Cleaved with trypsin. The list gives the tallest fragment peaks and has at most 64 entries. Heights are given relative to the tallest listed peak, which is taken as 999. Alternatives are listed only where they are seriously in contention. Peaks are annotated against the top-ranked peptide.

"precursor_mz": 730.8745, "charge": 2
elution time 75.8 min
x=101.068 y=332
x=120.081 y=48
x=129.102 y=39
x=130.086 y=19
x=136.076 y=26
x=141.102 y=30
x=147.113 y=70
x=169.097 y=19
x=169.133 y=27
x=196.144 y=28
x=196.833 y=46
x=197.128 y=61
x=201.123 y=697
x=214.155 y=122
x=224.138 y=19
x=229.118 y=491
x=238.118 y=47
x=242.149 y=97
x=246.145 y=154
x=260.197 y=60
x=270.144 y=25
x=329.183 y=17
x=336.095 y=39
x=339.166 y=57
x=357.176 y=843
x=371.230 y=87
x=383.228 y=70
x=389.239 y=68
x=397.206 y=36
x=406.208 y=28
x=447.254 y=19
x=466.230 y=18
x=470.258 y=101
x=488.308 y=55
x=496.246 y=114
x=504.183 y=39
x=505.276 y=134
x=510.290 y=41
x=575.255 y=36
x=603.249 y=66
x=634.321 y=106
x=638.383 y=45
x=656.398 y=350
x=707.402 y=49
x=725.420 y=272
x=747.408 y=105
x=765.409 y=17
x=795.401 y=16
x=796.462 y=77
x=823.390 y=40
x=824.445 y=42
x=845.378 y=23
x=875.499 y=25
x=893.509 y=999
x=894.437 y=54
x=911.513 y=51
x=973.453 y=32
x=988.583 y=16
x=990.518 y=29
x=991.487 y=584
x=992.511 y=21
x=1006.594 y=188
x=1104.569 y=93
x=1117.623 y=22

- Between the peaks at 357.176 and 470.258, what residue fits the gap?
  The match is leucine or isoleucine (L/I): gap 113.082, residue mass 113.084.

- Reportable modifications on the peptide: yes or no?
  Yes; phosphorylation on S7.

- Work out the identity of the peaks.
  129.10 y1-H2O; 130.09 y1-NH3; 141.10 internal PA-CO; 147.11 y1; 169.10 internal PA; 201.12 a2; 214.16 internal IQ-CO; 229.12 b2; 242.15 internal IQ; 260.20 y2; 329.18 a3; 336.10 internal PAS(ph); 339.17 b3-H2O; 357.18 b3; 371.23 y3-H2O; 389.24 y3; 397.21 internal PAVE; 447.25 y9-H3PO4 2+; 470.26 b4; 488.31 y4; 496.25 y9 2+; 504.18 internal PAS(ph)PA; 510.29 internal PAVEL; 603.25 internal PAS(ph)PAV; 638.38 y6-H2O; 656.40 y6; 725.42 y7-H3PO4; 796.46 y8-H3PO4; 823.39 y7; 893.51 y9-H3PO4; 894.44 y8; 991.49 y9; 1006.59 y10-H3PO4; 1104.57 y10

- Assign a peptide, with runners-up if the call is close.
  DIQLPAS(ph)PAVELK [confident]

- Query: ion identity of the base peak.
  m/z 893.509 = y9-H3PO4; the last 9 residues (PASPAVELK), charge 1+ after loss of phosphoric acid.